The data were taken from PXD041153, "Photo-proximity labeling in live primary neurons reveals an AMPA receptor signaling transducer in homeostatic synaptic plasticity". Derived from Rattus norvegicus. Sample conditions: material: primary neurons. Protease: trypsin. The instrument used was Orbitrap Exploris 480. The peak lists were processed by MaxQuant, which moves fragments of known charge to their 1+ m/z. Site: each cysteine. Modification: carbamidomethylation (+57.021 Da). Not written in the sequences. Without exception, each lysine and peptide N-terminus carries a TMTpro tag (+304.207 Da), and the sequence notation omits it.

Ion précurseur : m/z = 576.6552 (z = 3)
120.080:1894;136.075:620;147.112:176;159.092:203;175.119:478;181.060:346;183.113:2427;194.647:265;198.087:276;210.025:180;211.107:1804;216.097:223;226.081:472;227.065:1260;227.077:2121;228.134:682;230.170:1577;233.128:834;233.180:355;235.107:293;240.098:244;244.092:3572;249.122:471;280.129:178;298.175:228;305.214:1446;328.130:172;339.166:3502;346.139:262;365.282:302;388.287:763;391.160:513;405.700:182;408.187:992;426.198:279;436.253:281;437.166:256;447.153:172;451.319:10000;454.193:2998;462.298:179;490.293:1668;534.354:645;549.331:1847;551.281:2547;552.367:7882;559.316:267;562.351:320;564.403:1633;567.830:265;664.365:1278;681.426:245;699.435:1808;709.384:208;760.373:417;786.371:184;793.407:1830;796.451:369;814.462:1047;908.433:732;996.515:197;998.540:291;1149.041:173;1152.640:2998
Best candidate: MDLEDQQIK
Match confidence: high
Chemical formula: C62[13C]14H128N14[15N]4O24S
Monoisotopic mass: 1726.9421 Da
Precursor error: +1.0 ppm
Share of listed intensity explained: 27%
Cleavages seen: 7 of 8
Protein match: Transcription elongation factor SPT5 (Supt5h, A0A8I5ZR84)
Protein positions: 1142-1150
Organism: Rattus norvegicus
Precursor neutral mass: 1726.944 Da
Ion assignments:
120.080:1894 [none];136.075:620 [none];147.112:176 [none];159.092:203 [none];175.119:478 [none];181.060:346 [none];183.113:2427 [none];194.647:265 [none];198.087:276 [none];210.025:180 [none];211.107:1804 [none];216.097:223 [none];226.081:472 [none];227.065:1260 [none];227.077:2121 [none];228.134:682 [none];230.170:1577 [none];233.128:834 [none];233.180:355 [none];235.107:293 [none];240.098:244 [none];244.092:3572 [none];249.122:471 [none];280.129:178 [none];298.175:228 [none];305.214:1446 [tag ion];328.130:172 [none];339.166:3502 [none];346.139:262 [none];365.282:302 [none];388.287:763 [none];391.160:513 [none];405.700:182 [none];408.187:992 [none];426.198:279 [none];436.253:281 [b(1)];437.166:256 [none];447.153:172 [none];451.319:10000 [y(1)];454.193:2998 [none];462.298:179 [none];490.293:1668 [none];534.354:645 [none];549.331:1847 [none];551.281:2547 [b(2)];552.367:7882 [none];559.316:267 [none];562.351:320 [none];564.403:1633 [y(2)];567.830:265 [none];664.365:1278 [b(3)];681.426:245 [none];699.435:1808 [none];709.384:208 [none];760.373:417 [none];786.371:184 [none];793.407:1830 [b(4)];796.451:369 [none];814.462:1047 [none];908.433:732 [b(5)];996.515:197 [none];998.540:291 [none];1149.041:173 [none];1152.640:2998 [none]